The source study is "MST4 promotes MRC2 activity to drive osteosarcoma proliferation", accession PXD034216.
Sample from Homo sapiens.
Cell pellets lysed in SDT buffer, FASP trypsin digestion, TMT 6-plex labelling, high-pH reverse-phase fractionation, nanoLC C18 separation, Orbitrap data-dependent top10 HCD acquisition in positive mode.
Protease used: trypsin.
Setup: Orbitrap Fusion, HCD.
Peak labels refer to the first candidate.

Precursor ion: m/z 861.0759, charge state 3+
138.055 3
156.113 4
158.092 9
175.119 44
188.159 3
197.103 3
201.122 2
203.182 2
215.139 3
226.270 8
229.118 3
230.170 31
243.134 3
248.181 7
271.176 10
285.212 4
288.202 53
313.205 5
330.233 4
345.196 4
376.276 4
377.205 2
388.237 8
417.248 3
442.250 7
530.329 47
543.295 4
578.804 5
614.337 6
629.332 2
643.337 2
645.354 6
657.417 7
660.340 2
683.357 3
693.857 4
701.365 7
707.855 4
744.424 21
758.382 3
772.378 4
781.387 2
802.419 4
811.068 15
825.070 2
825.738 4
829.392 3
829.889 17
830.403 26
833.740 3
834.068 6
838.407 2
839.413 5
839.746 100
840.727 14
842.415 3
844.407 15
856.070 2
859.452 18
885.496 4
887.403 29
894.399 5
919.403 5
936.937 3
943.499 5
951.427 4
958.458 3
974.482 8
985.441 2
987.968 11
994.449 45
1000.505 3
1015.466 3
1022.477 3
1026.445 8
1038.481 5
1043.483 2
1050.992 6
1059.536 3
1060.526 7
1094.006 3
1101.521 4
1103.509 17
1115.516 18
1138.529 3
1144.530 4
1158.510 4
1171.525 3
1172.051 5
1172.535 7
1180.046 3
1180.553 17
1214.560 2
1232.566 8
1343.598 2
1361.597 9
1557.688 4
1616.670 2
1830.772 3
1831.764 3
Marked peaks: 175.119: y1 | 288.202: y2 | 417.248: y3 | 530.329: y4 | 645.354: y5 | 744.424: y6 | 859.452: y7 | 974.482: y8 | 1103.509: y9 | 1232.566: y10 | 1361.597: y11 | 844.407: y14^2+ | 987.968: y17^2+ | 1038.481: y18^2+ | 377.205: b1 | 894.399: b6 | 919.403: b14^2+ | 1026.445: b16^2+ | 158.092: y1-NH3 | 271.176: y2-NH3 | 842.415: y7-NH3 | 1214.560: y10-H2O | 1343.598: y11-H2O | 1557.688: y13-NH3 | 1094.006: y19-H2O^2+ | 442.250: b2-CH4SO | 543.295: b3-CH4SO | 614.337: b4-CH4SO | 701.365: b5-CH4SO | 830.403: b6-CH4SO | 839.746: prec-CH4SO^3+ | 230.170: tag ion
Best candidate: (+229.16)-M(+15.99)ETASELGREEEDDVDLELR
Probability: 99%
Other candidates: nothing close
Error: -0.2 ppm
Intensity explained: 56%
Backbone bonds with an ion: 15 of 19
Protein: Pre-mRNA-splicing factor SYF1 (XAB2, Q9HCS7)
Residues: 311-330
Residues whose order the peaks leave open: A4-E6, L7-R9